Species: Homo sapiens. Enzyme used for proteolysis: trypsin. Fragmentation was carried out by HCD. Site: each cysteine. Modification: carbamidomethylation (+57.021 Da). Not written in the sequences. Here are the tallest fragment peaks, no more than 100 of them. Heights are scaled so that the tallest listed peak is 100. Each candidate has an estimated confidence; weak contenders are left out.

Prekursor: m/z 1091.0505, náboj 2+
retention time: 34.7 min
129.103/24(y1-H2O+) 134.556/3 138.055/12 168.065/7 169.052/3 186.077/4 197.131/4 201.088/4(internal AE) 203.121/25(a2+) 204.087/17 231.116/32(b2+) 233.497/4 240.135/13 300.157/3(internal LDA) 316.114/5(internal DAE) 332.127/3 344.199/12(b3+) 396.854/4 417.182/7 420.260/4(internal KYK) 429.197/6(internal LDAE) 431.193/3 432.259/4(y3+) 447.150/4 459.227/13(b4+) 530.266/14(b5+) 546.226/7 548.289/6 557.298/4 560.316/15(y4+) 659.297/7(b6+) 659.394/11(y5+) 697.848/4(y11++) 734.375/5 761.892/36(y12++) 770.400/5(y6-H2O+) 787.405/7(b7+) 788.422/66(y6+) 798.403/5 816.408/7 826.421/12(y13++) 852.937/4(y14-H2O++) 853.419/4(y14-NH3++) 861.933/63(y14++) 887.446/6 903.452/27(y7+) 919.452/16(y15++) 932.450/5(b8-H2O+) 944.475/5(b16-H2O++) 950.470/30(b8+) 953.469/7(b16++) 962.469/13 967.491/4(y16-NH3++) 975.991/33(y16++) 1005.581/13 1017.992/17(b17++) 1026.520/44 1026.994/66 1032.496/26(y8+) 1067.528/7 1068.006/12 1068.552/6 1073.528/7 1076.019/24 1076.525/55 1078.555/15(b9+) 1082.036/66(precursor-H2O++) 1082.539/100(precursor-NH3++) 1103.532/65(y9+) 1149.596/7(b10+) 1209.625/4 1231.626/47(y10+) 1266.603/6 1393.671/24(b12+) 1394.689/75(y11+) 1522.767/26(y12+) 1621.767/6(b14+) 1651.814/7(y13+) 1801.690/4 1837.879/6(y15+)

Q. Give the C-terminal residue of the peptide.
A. Residue: lysine (K).

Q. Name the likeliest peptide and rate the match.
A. MVLDAEKYKAEDEVQREK
Est. probability: 99%